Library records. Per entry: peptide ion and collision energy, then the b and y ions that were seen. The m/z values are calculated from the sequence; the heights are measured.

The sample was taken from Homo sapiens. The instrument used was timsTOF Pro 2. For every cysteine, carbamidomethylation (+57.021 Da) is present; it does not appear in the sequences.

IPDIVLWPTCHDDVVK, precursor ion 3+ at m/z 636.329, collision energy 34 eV
(326.171 | 100) "b3"
(345.250 | 71) "y3"
(436.700 | 84) "y7++"
(535.750 | 75) "y9++"
(538.324 | 44) "b5"
(575.304 | 86) "y5"
(628.790 | 60) "y10++"
(651.408 | 36) "b6"
(712.362 | 41) "y6"
(872.393 | 46) "y7"
(973.441 | 38) "y8"
(1070.494 | 26) "y9"
(1256.573 | 47) "y10"

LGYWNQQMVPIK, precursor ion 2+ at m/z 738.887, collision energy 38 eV
(260.197 | 60) "y2"
(334.176 | 77) "b3"
(357.250 | 100) "y3"
(456.318 | 60) "y4"
(520.255 | 63) "b4"
(587.359 | 8) "y5"
(634.298 | 50) "b5"
(715.417 | 50) "y6"
(762.357 | 33) "b6"
(843.476 | 24) "y7"
(890.416 | 53) "b7"
(957.519 | 45) "y8"
(1021.456 | 36) "b8"
(1143.598 | 62) "y9"

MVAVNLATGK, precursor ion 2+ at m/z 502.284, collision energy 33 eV
(302.153 | 39) "b3"
(305.182 | 21) "y3"
(376.219 | 36) "y4"
(489.303 | 37) "y5"
(603.346 | 36) "y6"
(702.414 | 40) "y7"
(773.452 | 100) "y8"
(857.455 | 40) "b9"
(872.520 | 18) "y9"

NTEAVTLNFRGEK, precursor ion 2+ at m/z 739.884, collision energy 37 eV
(216.098 | 47) "b2"
(345.140 | 68) "b3"
(416.178 | 29) "b4"
(489.278 | 100) "y4"
(515.246 | 30) "b5"
(616.294 | 56) "b6"
(729.378 | 40) "b7"
(750.389 | 29) "y6"
(863.473 | 19) "y7"
(964.521 | 33) "y8"
(1063.589 | 35) "y9"
(1134.627 | 54) "y10"
(1263.669 | 18) "y11"
(1364.717 | 50) "y12"

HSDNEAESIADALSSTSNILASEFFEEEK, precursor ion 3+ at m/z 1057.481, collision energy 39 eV
(340.125 | 19) "b3"
(405.198 | 44) "y3"
(527.725 | 70) "b10++"
(534.241 | 38) "y4"
(620.757 | 47) "b12++"
(654.248 | 28) "b6"
(677.299 | 56) "b13++"
(681.309 | 34) "y5"
(720.815 | 69) "b14++"
(783.290 | 35) "b7"
(828.377 | 27) "y6"
(870.322 | 48) "b8"
(909.426 | 49) "y16++"
(915.393 | 53) "b18++"
(957.420 | 30) "y7"
(971.935 | 90) "b19++"
(983.406 | 36) "b9"
(1028.477 | 45) "b20++"
(1044.452 | 19) "y8"
(1054.444 | 39) "b10"
(1059.000 | 100) "y19++"
(1063.995 | 7) "b21++"
(1107.511 | 45) "b22++"
(1115.489 | 25) "y9"
(1169.471 | 42) "b11"
(1172.033 | 39) "b23++"
(1228.573 | 19) "y10"
(1240.508 | 43) "b12"
(1353.592 | 19) "b13"
(1383.622 | 46) "b26++"
(1542.732 | 9) "y13"

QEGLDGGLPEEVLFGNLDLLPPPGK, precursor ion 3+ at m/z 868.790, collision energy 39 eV
(301.187 | 49) "y3"
(315.130 | 36) "b3"
(398.240 | 37) "y4"
(428.214 | 28) "b4"
(495.293 | 100) "y5"
(600.262 | 11) "b6"
(608.377 | 36) "y6"
(634.356 | 8) "y12++"
(657.284 | 20) "b7"
(721.461 | 4) "y7"
(770.368 | 46) "b8"
(836.488 | 24) "y8"
(867.421 | 20) "b9"
(918.001 | 29) "y17++"
(949.572 | 12) "y9"
(996.463 | 25) "b10"
(1063.615 | 9) "y10"
(1120.636 | 13) "y11"
(1125.506 | 14) "b11"
(1224.574 | 10) "b12"
(1267.704 | 10) "y12"
(1337.658 | 8) "b13"
(1380.789 | 33) "y13"